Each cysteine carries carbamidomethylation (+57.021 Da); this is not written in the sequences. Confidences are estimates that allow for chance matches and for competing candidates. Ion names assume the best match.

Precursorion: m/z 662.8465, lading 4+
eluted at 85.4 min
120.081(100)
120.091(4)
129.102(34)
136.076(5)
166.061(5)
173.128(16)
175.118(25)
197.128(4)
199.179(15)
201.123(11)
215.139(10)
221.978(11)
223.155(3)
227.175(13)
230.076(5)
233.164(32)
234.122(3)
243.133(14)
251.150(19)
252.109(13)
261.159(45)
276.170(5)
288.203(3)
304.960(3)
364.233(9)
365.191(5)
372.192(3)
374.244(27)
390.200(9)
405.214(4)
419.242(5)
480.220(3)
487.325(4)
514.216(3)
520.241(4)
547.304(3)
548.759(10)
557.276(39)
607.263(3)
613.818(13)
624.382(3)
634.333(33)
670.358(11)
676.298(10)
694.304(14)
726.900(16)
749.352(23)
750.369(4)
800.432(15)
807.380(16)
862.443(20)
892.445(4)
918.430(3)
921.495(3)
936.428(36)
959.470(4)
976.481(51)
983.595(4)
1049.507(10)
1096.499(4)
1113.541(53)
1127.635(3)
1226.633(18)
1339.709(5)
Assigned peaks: {"120.08": "imm(F)", "173.13": "int(SL-CO)", "175.12": "y(1)", "199.18": "int(LL-CO)", "201.12": "int(SL)", "215.14": "int(LE-CO)", "223.16": "int(IH-CO)", "227.18": "int(LL)", "233.16": "int(LF-CO)", "243.13": "int(LE)", "251.15": "int(IH)", "252.11": "b(4)-NH3++", "261.16": "int(LF)", "276.17": "b(2)", "288.20": "y(2)", "364.23": "int(LIH)", "365.19": "int(IHN)", "372.19": "int(ELF-H2O)", "374.24": "int(LFL)", "390.20": "int(ELF)", "405.21": "b(3)", "419.24": "y(3)", "480.22": "int(HNLD)", "487.33": "int(LFLL)", "520.24": "b(4)", "547.30": "y(4)", "548.76": "y(9)-NH3++", "557.28": "y(9)++", "607.26": "b(5)", "613.82": "y(10)++", "634.33": "y(5)", "670.36": "y(11)++", "676.30": "b(6)-H2O", "694.30": "b(6)", "726.90": "y(12)++", "749.35": "y(6)", "800.43": "y(13)++", "807.38": "b(7)", "862.44": "y(7)", "918.43": "b(8)-H2O", "921.50": "y(15)++", "936.43": "b(8)", "959.47": "y(8)-NH3", "976.48": "y(8)", "1049.51": "b(9)", "1096.50": "y(9)-NH3", "1113.54": "y(9)", "1226.63": "y(10)", "1339.71": "y(11)"}
Candidate peptides: {"FKEDSSLELFLLIHNLDSQMLR": 0.99}
Mods: none; Molecular formula: C119H190N30O36S; Calculated monoisotopic mass: 2647.3680 Da; Precursor mass error: -4.2 ppm; Intensity explained: 90%; Backbone bonds with an ion: 20 of 21; Taxon: Mus musculus; Observed mass: 2647.357 Da; Order not fixed by the main ion series: F1-K2

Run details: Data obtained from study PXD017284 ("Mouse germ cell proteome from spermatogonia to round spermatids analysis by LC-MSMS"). The sample originates from Mus musculus. The sample: material: male germ cells; fraction: fraction 4. Proteins were cut into peptides with trypsin. Setup: Q Exactive HF, HCD.